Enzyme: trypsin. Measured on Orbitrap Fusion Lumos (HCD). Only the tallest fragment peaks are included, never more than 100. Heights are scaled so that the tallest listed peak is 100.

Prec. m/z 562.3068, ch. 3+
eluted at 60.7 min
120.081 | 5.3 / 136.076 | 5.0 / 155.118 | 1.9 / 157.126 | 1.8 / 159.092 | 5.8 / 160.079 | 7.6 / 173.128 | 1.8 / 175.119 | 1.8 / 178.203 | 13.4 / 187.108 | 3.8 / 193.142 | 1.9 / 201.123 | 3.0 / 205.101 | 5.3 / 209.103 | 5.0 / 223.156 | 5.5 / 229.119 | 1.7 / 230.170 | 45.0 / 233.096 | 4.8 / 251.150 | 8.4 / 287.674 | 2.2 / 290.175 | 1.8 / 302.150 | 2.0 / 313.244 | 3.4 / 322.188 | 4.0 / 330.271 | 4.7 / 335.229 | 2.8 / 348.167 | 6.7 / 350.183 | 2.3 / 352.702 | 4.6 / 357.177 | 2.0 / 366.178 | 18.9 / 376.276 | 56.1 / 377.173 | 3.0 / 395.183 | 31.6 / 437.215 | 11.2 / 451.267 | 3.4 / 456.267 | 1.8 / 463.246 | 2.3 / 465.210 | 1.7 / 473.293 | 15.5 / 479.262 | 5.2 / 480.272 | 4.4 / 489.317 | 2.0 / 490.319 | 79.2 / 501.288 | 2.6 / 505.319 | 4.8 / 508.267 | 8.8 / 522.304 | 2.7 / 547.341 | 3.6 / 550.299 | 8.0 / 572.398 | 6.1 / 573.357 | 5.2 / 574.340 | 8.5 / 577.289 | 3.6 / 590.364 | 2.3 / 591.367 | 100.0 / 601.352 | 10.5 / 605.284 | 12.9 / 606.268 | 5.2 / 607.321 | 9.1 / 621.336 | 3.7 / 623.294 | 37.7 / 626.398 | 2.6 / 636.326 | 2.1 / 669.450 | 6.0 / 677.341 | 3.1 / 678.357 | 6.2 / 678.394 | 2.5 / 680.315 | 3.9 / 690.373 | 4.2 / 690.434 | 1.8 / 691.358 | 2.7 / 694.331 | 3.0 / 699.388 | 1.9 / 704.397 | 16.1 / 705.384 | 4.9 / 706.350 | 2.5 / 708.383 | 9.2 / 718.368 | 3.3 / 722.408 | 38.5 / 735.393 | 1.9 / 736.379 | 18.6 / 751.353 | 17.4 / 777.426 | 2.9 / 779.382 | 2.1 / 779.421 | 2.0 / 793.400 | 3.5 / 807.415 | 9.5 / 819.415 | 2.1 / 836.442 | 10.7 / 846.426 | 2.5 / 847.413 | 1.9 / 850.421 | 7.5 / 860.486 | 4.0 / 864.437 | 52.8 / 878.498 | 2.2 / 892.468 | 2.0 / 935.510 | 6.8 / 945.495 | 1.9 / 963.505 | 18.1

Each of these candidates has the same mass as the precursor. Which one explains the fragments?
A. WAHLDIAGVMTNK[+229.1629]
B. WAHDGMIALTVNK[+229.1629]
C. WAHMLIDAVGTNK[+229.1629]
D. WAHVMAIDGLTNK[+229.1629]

Choice A, WAHLDIAGVMTNK[+229.1629]. Number of matched b and y ions: 12 for A, 4 for B, 4 for C and 4 for D.

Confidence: almost certain
Assignments: W immonium = 159.092 | int. LD-CO = 201.123 | int. MT-CO = 205.101 | int. AH = 209.103 | int. HL-CO = 223.156 | int. LD = 229.119 | cleaved tag = 230.170 | int. MT = 233.096 | int. HL = 251.150 | y3-NH3++ = 287.674 | int. AHL = 322.188 | y4-H2O++ = 352.702 | int. DIAG = 357.177 | int. HLD = 366.178 | y1 = 376.276 | b3-H2O = 377.173 | b3 = 395.183 | int. AHLD = 437.215 | y2-NH3 = 473.293 | int. HLDI = 479.262 | a4 = 480.272 | y2 = 490.319 | b4 = 508.267 | y3-H2O = 573.357 | y3-NH3 = 574.340 | y3 = 591.367 | b5-H2O = 605.284 | b5 = 623.294 | y4-H2O = 704.397 | y4-NH3 = 705.384 | a6 = 708.383 | b6-H2O = 718.368 | y4 = 722.408 | b6 = 736.379 | a7 = 779.421 | b7 = 807.415 | a8 = 836.442 | b8-H2O = 846.426 | y6-H2O = 860.486 | b8 = 864.437 | y6 = 878.498 | a9 = 935.510 | b9-H2O = 945.495 | b9 = 963.505